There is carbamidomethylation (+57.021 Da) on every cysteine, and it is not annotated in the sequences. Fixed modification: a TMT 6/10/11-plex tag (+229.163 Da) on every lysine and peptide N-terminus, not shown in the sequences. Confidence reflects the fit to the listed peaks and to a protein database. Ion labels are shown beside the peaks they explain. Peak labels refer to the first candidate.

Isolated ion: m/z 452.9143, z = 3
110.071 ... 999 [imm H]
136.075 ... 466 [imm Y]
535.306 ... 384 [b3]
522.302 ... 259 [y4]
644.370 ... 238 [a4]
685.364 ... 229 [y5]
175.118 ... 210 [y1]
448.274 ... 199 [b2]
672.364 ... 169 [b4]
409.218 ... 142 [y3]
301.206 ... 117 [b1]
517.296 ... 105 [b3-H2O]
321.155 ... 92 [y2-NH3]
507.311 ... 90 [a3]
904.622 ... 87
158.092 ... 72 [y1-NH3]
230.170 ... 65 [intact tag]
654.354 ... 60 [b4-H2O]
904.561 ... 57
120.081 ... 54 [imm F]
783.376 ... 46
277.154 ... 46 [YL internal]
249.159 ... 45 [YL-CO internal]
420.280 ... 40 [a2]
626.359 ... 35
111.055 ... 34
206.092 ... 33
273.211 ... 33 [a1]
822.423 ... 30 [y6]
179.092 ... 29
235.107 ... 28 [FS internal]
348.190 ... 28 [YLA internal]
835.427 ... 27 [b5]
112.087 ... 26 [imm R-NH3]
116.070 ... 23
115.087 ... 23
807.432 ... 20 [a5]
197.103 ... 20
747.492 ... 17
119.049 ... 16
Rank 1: AFSHYLAYR, very high, 99%
Formula: C62[13C]4H94N15[15N]O15; Monoisotopic mass: 1355.7189 Da; Mass error: +1.6 ppm; Source protein: DNA replication licensing factor MCM2 (NEMVEDRAFT_v1g191344, A7SMI2); Organism: Nematostella vectensis; Observed mass: 1355.721 Da; Residues whose order the peaks leave open: A7-Y8

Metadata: The sample comes from Nematostella vectensis. Enzyme: trypsin. Instrument used: Q Exactive.